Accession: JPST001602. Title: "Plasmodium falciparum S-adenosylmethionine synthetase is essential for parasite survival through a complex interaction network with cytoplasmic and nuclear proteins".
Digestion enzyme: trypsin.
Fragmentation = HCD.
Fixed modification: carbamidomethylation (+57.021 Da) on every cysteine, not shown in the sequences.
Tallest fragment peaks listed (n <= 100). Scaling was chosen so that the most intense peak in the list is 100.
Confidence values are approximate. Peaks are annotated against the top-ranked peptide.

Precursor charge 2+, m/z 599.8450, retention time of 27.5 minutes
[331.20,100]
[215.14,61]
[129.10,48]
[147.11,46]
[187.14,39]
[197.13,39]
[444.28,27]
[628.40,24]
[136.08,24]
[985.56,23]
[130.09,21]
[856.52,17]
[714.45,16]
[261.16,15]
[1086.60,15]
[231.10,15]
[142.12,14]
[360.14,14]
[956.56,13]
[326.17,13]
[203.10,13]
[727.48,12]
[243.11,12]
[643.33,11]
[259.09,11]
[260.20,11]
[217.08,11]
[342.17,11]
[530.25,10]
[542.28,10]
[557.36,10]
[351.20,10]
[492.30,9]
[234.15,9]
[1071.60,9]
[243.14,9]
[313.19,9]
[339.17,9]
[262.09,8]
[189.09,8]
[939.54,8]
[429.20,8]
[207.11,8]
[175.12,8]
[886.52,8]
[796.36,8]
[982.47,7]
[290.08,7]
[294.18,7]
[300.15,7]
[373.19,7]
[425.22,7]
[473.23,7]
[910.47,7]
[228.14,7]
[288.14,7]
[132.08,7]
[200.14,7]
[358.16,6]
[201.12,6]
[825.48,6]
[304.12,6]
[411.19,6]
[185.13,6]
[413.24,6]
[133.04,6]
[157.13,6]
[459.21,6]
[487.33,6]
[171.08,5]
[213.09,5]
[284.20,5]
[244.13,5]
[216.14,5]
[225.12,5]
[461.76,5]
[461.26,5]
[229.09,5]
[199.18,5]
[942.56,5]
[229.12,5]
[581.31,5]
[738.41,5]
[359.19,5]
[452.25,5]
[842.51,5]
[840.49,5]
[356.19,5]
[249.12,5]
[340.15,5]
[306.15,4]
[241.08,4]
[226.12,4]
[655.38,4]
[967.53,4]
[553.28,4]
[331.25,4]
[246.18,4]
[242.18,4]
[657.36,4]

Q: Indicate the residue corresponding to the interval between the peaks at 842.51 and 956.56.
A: Taking the difference yields 114.05, in agreement with asparagine (N), residue mass 114.04.

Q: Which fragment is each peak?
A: {"129.10": "y1-H2O", "130.09": "y1-NH3", "147.11": "y1", "215.14": "a2", "225.12": "b2-H2O", "243.14": "b2", "260.20": "y2", "339.17": "b3-H2O", "340.15": "b3-NH3", "356.19": "internal-INQ", "413.24": "y7-NH3++", "487.33": "y4", "714.45": "y6", "825.48": "y7-NH3", "842.51": "y7", "956.56": "y8"}

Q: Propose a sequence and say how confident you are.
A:
#1 EINQINNIIK [99%]

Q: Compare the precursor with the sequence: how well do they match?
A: Theoretical m/z 599.8431; mass error +3.1 ppm.